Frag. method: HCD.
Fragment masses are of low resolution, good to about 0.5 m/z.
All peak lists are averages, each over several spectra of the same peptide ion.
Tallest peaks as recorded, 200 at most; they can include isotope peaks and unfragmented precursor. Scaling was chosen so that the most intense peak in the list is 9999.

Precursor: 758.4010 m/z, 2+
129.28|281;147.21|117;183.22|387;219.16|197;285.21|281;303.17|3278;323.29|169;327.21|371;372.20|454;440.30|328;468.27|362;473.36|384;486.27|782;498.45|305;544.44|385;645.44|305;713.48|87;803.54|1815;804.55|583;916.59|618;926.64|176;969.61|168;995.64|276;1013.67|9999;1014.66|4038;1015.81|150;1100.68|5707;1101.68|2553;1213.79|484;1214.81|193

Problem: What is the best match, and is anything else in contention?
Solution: MGNISPLTGTAGQIR, 99%

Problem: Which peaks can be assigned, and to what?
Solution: 285.21 -> b3-H2O, 303.17 -> b3, 473.36 -> y4, 486.27 -> b5-NH3, 498.45 -> y10-H2O 2+, 544.44 -> y5, 645.44 -> y6, 713.48 -> b7, 803.54 -> y8, 804.55 -> y8 isotope, 916.59 -> y9, 995.64 -> y10-H2O, 1013.67 -> y10, 1014.66 -> y10 isotope, 1100.68 -> y11, 1101.68 -> y11 isotope, 1213.79 -> y12, 1214.81 -> y12 isotope

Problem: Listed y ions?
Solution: y4, y5, y6, y8, y9, y10, y11 and y12.

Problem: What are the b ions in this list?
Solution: b3 and b7.

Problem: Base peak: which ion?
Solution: At m/z 1013.67: y10, corresponding to the last 10 residues (PLTGTAGQIR), charge 1+.